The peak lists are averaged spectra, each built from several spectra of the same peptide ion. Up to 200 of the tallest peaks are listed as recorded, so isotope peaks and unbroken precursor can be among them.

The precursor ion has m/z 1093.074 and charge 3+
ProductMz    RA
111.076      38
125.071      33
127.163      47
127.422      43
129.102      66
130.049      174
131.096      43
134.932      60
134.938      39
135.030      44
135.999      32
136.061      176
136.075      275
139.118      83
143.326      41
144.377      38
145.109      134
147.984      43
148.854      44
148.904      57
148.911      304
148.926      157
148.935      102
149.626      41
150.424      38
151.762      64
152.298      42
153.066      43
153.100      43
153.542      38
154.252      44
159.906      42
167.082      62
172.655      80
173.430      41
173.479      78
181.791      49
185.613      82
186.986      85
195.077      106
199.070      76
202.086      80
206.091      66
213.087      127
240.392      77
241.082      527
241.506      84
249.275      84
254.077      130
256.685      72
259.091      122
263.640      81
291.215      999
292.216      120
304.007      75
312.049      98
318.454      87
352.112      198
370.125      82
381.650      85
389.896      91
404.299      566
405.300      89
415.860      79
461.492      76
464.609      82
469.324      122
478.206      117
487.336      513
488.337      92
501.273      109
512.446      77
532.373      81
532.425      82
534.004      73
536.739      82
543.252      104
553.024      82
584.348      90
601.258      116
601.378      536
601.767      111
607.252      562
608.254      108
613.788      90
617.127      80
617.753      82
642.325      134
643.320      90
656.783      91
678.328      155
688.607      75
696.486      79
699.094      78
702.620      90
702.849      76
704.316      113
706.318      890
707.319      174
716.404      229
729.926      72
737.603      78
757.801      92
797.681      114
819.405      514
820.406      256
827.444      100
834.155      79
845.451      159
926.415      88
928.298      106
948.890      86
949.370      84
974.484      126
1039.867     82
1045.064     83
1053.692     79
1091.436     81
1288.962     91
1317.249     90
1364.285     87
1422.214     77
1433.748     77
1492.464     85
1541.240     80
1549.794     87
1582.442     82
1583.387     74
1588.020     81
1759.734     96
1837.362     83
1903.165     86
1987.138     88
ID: [iTRAQ4plex]-EGM[Oxidation]EVLS[Phospho]S[Phospho]DEEEEEEYEEDNT[Phospho]LK[iTRAQ4plex]
Posterior probability: 0.70
Next best: [iTRAQ4plex]-EGM[Oxidation]EVLSS[Phospho]DEEEEEEY[Phospho]EEDNT[Phospho]LK[iTRAQ4plex] (prob. 0.15); [iTRAQ4plex]-EGM[Oxidation]EVLS[Phospho]SDEEEEEEY[Phospho]EEDNT[Phospho]LK[iTRAQ4plex] (prob. 0.10)
The peaks do not settle the modification site.
Species: Plasmodium falciparum
Labelled peaks under the best match:
* 291.215 = y1
* 706.318 = b5
* 404.299 = y2
* 607.252 = b4
* 601.378 = y4-H3PO4
* 819.405 = b6
* 487.336 = y3-H3PO4
* 136.075 = imm. Y
* 820.406 = b6 13C
* 716.404 = y5-H3PO4
* 707.319 = b5 13C
* 845.451 = y6-H3PO4
* 678.328 = a5
* 145.109 = cleaved tag
* 642.325 = b5-CH4SO
* 974.484 = y7-H3PO4
* 292.216 = y1 13C
* 478.206 = b3
* 608.254 = b4 13C
* 543.252 = b4-CH4SO
* 488.337 = y3-H3PO4 13C
* 643.320 = b5-CH4SO 13C
* 405.300 = y2 13C
* 536.739 = y7(2+)

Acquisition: Species sampled: Plasmodium falciparum. Precursors were fragmented using HCD.